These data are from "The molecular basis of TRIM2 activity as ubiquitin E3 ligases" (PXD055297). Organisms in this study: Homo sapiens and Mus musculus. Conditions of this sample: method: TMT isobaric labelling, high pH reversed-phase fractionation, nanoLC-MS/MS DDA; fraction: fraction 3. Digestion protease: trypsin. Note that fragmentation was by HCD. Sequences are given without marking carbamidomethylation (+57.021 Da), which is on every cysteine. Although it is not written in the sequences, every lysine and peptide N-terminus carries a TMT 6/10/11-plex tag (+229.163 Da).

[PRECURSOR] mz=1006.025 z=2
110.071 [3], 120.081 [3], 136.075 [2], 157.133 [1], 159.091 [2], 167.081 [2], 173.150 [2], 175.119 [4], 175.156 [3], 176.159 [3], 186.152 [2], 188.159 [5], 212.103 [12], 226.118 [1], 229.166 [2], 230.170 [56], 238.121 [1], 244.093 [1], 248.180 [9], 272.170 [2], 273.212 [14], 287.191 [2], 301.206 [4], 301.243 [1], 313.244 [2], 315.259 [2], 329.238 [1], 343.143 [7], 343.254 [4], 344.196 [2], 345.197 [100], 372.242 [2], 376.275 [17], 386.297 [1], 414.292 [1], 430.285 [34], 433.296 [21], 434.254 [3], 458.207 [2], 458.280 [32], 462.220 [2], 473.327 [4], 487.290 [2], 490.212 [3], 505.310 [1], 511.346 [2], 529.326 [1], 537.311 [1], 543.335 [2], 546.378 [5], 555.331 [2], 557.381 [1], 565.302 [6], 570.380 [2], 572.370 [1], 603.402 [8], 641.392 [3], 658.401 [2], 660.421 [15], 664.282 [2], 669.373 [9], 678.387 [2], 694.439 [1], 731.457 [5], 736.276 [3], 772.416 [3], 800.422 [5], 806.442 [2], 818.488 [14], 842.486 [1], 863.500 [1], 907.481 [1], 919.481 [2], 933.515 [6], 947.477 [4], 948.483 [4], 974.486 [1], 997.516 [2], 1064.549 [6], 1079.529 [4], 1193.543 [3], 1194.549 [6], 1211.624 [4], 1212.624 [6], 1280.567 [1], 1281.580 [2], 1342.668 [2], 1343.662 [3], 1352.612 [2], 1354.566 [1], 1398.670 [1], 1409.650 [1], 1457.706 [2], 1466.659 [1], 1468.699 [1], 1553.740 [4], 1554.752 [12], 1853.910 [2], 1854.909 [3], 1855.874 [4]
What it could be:
#1 DIPNMFMDSAGGLGK (confident)
Formula: C82[13C]8H145N19[15N]2O26S2
Matched intensity: 69%
Backbone bonds with an ion: 14 of 14
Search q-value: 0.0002
Source protein: Erlin-2 (Erlin2, Q8BFZ9)
Position in protein: 300-314
Organism: Mus musculus
Neutral mass: 2010.035 Da
Fragment annotation:
b(1) 345.197
tag ion 230.170
a(2) 430.285
b(2) 458.280
y(2) 433.296
y(1) 376.275
y(5) 660.421
y(7) 818.488
internal-PN 212.103
b(4) 669.373
y(4) 603.402
internal-PNM 343.143
y(9) 1064.549
y(8) 933.515
y(6) 731.457
y(3) 546.378
b(5) 800.422
y(10) 1211.624
b(6) isotope 948.483
b(6) 947.477
y(13) 1553.740
b(8) 1193.543
a(5) 772.416
immonium F 120.081
internal-PNMF 490.212
internal-PNMFMD 736.276
b(3) 555.331
a(6) 919.481
parent-NH3++ 997.516
y(11) 1342.668
b(3)-H2O 537.311
b(9) 1280.567